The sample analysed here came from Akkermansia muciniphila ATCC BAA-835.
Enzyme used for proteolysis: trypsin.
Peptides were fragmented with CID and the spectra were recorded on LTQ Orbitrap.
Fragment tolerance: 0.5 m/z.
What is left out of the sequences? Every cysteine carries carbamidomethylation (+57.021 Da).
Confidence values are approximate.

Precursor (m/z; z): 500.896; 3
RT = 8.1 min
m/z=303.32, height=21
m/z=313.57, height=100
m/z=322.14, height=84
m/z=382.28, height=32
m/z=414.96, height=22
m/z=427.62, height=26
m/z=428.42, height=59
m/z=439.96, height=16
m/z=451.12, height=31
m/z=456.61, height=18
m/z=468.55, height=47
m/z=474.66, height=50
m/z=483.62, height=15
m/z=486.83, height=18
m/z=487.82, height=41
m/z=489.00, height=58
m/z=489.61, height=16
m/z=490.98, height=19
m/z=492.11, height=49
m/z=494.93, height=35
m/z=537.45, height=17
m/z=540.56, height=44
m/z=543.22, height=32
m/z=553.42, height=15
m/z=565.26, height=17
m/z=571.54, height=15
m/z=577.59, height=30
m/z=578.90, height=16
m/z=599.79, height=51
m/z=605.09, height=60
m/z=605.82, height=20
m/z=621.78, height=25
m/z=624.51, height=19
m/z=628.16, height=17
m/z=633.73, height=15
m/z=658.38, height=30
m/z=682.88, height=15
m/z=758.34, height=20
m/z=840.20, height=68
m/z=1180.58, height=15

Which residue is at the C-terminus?
R (arginine).

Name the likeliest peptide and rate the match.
{"EEYSHPDQPDKR": "99%"}

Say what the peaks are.
303.32 y2
322.14 y5^2
758.34 y6
428.42 y7^2
540.56 y9^2
621.78 y10^2
414.96 y10^3
599.79 b10^2
628.16 b5-H2O
494.93 parent-H2O^3

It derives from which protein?
Sulfatase-modifying factor enzyme-like domain-containing protein (Amuc_1788, B2UMQ0), residues 333 to 344.

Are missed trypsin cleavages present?
Count: 1. Location: after K11.

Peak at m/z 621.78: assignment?
m/z 621.78 is assigned as y10^2, that is, the last 10 residues (YSHPDQPDKR), charge 2+.